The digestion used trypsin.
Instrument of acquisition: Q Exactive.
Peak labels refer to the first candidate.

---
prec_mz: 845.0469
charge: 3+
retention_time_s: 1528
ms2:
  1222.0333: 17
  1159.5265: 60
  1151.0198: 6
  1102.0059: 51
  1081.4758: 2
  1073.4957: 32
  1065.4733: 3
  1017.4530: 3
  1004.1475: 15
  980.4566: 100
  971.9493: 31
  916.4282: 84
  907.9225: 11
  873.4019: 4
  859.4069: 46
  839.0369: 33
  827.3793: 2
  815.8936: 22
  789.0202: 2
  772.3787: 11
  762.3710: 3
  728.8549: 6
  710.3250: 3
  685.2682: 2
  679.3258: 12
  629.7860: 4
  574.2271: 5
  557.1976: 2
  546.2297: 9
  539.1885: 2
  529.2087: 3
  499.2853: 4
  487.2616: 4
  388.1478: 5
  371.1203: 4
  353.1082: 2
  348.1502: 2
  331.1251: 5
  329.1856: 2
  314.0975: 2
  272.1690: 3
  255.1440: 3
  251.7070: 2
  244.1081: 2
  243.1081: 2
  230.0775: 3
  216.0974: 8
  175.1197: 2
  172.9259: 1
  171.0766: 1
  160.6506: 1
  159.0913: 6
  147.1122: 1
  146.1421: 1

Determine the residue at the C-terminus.
The residue is arginine (R).

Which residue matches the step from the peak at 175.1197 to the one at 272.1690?
A gap of 97.0493 fits proline (P), residue mass 97.0528.

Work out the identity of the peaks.
y17++ at 980.4566, y16++ at 916.4282, y20++ at 1159.5265, y19++ at 1102.0059, y15++ at 859.4069, p-H2O+++ at 839.0369, y18++ at 1073.4957, y17-NH3++ at 971.9493, y14++ at 815.8936, y11++ at 679.3258, y16-NH3++ at 907.9225, y13++ at 772.3787, a5+ at 546.2297, b2+ at 216.0974, Imm-W at 159.0913, y12++ at 728.8549, y20-NH3++ at 1151.0198, b5+ at 574.2271, b4+ at 388.1478, b3+ at 331.1251, y10++ at 629.7860, b4-NH3+ at 371.1203, y7+ at 873.4019, y4+ at 487.2616, y2-NH3+ at 255.1440, ND internal at 230.0775, y2+ at 272.1690, b5-NH3+ at 557.1976, b6-NH3+ at 685.2682, QN internal at 243.1081, b3-NH3+ at 314.0975, y1+ at 175.1197, GW internal at 244.1081

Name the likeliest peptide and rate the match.
TNDGWQNSSSVVNRDEQESQPR - confident, 99%

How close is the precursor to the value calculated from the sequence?
The calculated m/z is 845.0481, so the error is -1.4 ppm.